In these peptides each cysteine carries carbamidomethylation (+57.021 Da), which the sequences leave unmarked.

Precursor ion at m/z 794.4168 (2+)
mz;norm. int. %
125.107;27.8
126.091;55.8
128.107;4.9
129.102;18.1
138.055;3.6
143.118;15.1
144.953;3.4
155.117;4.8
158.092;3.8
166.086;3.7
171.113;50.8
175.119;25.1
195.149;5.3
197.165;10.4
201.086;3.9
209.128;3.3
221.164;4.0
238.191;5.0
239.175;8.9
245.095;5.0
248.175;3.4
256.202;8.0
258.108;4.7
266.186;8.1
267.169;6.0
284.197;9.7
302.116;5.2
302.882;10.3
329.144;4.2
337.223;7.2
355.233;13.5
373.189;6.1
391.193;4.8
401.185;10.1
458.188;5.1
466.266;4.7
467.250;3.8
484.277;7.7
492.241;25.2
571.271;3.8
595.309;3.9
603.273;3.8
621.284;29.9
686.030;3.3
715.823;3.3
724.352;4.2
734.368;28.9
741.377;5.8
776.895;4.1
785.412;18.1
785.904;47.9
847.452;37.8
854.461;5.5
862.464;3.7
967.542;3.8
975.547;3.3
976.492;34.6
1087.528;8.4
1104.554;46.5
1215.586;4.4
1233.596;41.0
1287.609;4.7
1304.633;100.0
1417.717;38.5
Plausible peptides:
1) [Acetyl]-KLAEQELIETSER, very likely
2) K[Acetyl]LAEQELIETSER, long shot
Positional isomers that this scan does not fully resolve.
Modified residues: acetylation on the N-terminus
Molecular formula: C67H114N18O26
Precursor neutral mass: 1586.819 Da
Residues whose order the peaks leave open: S11-E12
Ions assigned for the first candidate:
y1 175.119
y3 391.193
y4 492.241
y5 621.284
y6 734.368
y7 847.452
y8 976.492
y9 1104.554
y10 1233.596
y11 1304.633
y12 1417.717
b1 171.113
b2 284.197
b3 355.233
b4 484.277
b6 741.377
b7 854.461
b8 967.542
y1-17 158.092
y5-18 603.273
y9-17 1087.528
y10-18 1215.586
y11-17 1287.609
b2-18 266.186
b2-17 267.169
b3-18 337.223
b4-18 466.266
b4-17 467.250
b5-17 595.309
b6-17 724.352
a1 143.118
a2 256.202
parent-18^2 785.412
parent-17^2 785.904
internal-AE 201.086
internal-EQ 258.108
internal-AEQ 329.144
internal-AEQE 458.188

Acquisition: The sample comes from Mus musculus. Sample conditions: treatment: IgG control pull-down. Enzymatic digestion was performed using trypsin. Spectra were acquired by HCD fragmentation; the instrument was Q Exactive.